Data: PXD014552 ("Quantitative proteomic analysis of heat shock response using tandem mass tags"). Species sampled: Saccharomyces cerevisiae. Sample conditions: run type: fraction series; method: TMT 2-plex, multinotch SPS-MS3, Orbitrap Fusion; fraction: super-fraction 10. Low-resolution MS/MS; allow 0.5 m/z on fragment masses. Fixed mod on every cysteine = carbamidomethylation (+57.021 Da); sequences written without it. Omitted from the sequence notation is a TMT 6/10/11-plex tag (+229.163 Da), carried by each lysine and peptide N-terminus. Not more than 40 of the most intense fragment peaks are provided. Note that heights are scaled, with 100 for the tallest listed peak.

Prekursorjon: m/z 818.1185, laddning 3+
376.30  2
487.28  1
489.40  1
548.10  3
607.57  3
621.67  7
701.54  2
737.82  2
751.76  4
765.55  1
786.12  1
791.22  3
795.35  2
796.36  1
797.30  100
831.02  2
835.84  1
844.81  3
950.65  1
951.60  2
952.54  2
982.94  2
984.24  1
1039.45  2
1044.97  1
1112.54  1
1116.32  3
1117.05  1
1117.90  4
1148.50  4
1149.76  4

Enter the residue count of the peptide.
The peptide has 15 residues.

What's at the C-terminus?
Lysine, written K.

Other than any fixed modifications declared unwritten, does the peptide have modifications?
Modified: yes (oxidation on M12).

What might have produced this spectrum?
  AGEYSKFPYSVM(+15.99)EIK	confident, 99%

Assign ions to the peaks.
548.10 b6(2+); 621.67 b7(2+); 751.76 b9(2+); 795.35 b10(2+); 844.81 b11(2+); 951.60 y6; 952.54 y6 M+1

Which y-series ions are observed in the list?
y6.

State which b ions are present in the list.
b6, b7, b9, b10 and b11.